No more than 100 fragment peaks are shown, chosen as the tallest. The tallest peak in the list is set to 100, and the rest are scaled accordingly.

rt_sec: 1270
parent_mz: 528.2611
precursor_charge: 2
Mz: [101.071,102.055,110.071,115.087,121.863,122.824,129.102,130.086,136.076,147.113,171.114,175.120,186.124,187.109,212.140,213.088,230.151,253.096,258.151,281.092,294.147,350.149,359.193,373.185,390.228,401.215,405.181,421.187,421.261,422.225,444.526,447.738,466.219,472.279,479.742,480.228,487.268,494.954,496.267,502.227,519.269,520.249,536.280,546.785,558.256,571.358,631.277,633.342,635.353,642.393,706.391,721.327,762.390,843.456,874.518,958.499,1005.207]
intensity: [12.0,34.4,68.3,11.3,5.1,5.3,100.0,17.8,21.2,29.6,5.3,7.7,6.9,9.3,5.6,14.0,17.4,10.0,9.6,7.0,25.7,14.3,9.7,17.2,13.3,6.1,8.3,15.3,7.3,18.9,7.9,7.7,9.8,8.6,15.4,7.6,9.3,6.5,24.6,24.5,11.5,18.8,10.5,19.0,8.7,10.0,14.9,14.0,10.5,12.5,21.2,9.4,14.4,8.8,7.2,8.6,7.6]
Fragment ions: 147.113 is y1 +K, 294.147 is y2 +M(ox), 536.280 is y4 +LE, 635.353 is y5 +V, 706.391 is y6 +A, 843.456 is y7 +H, 422.225 is y7²⁺, 479.742 is y8²⁺ +D, 213.088 is b2 +PD, 350.149 is b3 +H, 421.187 is b4 +A, 520.249 is b5 +V, 633.342 is b6 +L, 762.390 is b7 +E, 129.102 is y1-H2O, 130.086 is y1-NH3, 230.151 is y2-CH4SO, 405.181 is y3-H2O, 472.279 is y4-CH4SO, 642.393 is y6-CH4SO, 390.228 is y7-CH4SO²⁺, 447.738 is y8-CH4SO²⁺, 496.267 is precursor-CH4SO²⁺, 519.269 is precursor-H2O²⁺, 421.261 is internal-HAVL, 102.055 is immonium E, 110.071 is immonium H
Best hit: PDHAVLEM(ox)K - very strong
Elemental formula: C45H74N12O15S; Monoisotopic mass: 1054.5117 Da; Precursor error: -3.9 ppm; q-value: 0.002; From protein: Heterogeneous nuclear ribonucleoprotein U-like protein 1 (HNRNPUL1, Q9BUJ2); Residues: 554-562; Species: Homo sapiens; Peptide ends: one end was not made by the enzyme; Order not shown by the fragments: none

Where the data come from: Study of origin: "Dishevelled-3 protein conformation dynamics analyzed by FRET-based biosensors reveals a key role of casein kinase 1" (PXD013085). organism=Homo sapiens. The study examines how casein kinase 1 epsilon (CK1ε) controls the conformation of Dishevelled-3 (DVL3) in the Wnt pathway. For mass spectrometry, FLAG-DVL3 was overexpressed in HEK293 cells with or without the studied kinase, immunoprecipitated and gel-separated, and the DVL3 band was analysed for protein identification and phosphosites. Sample conditions: strain: HEK293; material: immunoprecipitated FLAG-DVL3 gel band from cells; genotype: FLAG-DVL3 overexpression; extract: TiO2 phosphopeptide enrichment; method: nanoLC-MS/MS DDA HCD, 65 min gradient. The protease here was trypsin. Ion dissociation was performed by HCD.